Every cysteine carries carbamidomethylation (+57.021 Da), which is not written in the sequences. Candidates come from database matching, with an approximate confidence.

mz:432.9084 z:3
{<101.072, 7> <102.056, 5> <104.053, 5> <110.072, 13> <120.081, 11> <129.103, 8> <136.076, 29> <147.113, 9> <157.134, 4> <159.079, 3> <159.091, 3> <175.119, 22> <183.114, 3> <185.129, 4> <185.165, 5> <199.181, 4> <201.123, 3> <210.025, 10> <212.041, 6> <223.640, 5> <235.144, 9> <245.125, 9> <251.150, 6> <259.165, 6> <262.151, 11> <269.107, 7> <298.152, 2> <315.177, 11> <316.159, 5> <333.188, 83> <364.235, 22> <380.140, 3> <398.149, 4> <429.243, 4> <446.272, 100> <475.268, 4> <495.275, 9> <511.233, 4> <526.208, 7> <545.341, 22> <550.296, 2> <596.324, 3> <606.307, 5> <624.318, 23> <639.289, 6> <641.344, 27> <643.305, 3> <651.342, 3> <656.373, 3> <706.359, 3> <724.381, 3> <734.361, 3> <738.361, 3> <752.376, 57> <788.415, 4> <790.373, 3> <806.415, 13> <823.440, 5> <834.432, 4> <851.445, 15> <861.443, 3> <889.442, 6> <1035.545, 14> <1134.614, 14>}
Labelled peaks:
- imm. Q, 101.07
- imm. E, 102.06
- imm. M, 104.05
- imm. H, 110.07
- internal LA-CO, 157.13
- y1, 175.12
- internal LA, 185.13
- a2, 199.18
- y4^2, 223.64
- y2-NH3, 245.13
- internal LH, 251.15
- y2, 262.15
- internal HM, 269.11
- y3-H2O, 315.18
- y3-NH3, 316.16
- y3, 333.19
- b3, 364.24
- internal HME-H2O, 380.14
- internal HME, 398.15
- y4-NH3, 429.24
- y4, 446.27
- b4, 495.28
- internal LHME, 511.23
- internal HMEQ, 526.21
- y5, 545.34
- a5, 596.32
- b5-H2O, 606.31
- b5, 624.32
- y6-NH3, 656.37
- a6, 724.38
- b6-H2O, 734.36
- b6, 752.38
- b7, 851.45
Best candidate: LLHMEQVLASR
Certainty: 99%
Modifications: none | Molecular formula: C56H97N17O16S | Precursor error: +1.1 ppm | Matched intensity: 69% | Backbone bonds with an ion: 8 of 10 | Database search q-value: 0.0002 | From protein: ATPase with chaperone activity, putative (ACA1_369850, L8GZ67) | Protein positions: 455-465 | Organism: Acanthamoeba castellanii

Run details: The biological material was derived from Acanthamoeba castellanii str. Neff. The sample: strain: Neff; material: purified mature cyst walls. Digestion was done with trypsin.